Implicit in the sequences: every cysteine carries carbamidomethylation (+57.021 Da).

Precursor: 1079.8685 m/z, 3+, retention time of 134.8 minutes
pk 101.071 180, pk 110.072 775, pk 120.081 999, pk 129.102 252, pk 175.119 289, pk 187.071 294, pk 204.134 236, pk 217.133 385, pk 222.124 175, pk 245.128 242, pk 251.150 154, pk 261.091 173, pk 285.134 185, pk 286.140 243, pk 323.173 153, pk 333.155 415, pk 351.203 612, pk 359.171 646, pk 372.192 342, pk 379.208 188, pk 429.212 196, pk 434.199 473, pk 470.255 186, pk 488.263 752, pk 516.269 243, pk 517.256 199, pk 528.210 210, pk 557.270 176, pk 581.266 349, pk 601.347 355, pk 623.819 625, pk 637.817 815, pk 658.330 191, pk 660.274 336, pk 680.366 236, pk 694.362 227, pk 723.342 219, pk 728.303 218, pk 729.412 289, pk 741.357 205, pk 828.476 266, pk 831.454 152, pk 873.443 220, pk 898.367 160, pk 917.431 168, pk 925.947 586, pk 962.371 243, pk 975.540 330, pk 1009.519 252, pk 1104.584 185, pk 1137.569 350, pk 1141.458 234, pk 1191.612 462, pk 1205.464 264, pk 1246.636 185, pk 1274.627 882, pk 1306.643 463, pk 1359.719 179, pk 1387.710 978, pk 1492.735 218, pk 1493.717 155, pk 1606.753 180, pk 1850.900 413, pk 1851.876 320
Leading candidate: [-17.0265]-QIFGQTTIHQHIPFNWDSEFVQLHFGK (99%)
PTMs: cyclisation to pyroglutamate on the N-terminus | Elemental formula: C153H213N39O40 | Theoretical neutral mass: 3236.5832 Da | Protein match: Electrogenic aspartate/glutamate antiporter SLC25A13, mitochondrial (Slc25a13, Q9QXX4) | Position in protein: 114-140 | Order taken from the database: Q1-F3, T6-H9, P13-F14, G26-K27
Peak annotations:
- y2, 204.134
- y3, 351.203
- y4, 488.263
- y5, 601.347
- y6, 729.412
- y7, 828.476
- y8, 975.540
- y9, 1104.584
- y10, 1191.612
- y11, 1306.643
- y12, 1492.735
- y13, 1606.753
- y15, 1850.900
- y15++, 925.947
- b3, 372.192
- b4, 429.212
- b5, 557.270
- b9, 1009.519
- b10, 1137.569
- b11, 1274.627
- b11++, 637.817
- b12, 1387.710
- b12++, 694.362
- b15++, 873.443
- y1-H2O, 129.102
- y4-H2O, 470.255
- y15-NH3++, 917.431
- b7-H2O, 741.357
- a11, 1246.636
- a12, 1359.719
- int. PF-CO, 217.133
- int. PF, 245.128
- int. IH, 251.150
- int. HF, 285.134
- int. FGQ, 333.155
- int. PFN, 359.171
- int. IHQ, 379.208
- int. IHQH, 516.269
- int. PFNWD, 660.274
- immonium Q, 101.071
- immonium H, 110.072
- immonium F, 120.081

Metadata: This one is from Mus musculus. Sample details: genotype: wild type; material: heart; extract: integral membrane fraction (carbonate-extracted); time: adult. The digestion used trypsin.